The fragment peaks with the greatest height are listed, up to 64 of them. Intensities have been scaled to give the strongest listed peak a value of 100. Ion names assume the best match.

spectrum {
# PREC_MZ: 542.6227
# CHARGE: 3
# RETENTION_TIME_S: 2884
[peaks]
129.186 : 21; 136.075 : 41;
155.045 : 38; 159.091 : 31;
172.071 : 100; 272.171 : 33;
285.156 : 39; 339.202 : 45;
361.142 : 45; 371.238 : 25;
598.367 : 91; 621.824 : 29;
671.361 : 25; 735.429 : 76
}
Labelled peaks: 272.171 (y2 +PR); 371.238 (y3 +V); 598.367 (y5 +NI); 735.429 (y6 +H); 621.824 (y10^2); 671.361 (y11^2 +V); 172.071 (b2 +GN); 285.156 (b3 +L); 155.045 (b2-NH3); 136.075 (imm(Y)); 159.091 (imm(W))
Candidate: GNLVGTYWHNIVPR
Assignment confidence: confident
Modified residues: none | Calculated monoisotopic mass: 1624.8474 Da | Cleavages seen: 7 of 13 | Species: Xenopus laevis

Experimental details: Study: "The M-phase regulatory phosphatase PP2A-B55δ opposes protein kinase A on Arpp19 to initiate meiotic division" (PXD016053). Biological source: Xenopus laevis. The protein sample was treated with trypsin for digestion. Instrument for these spectra: Q Exactive Plus.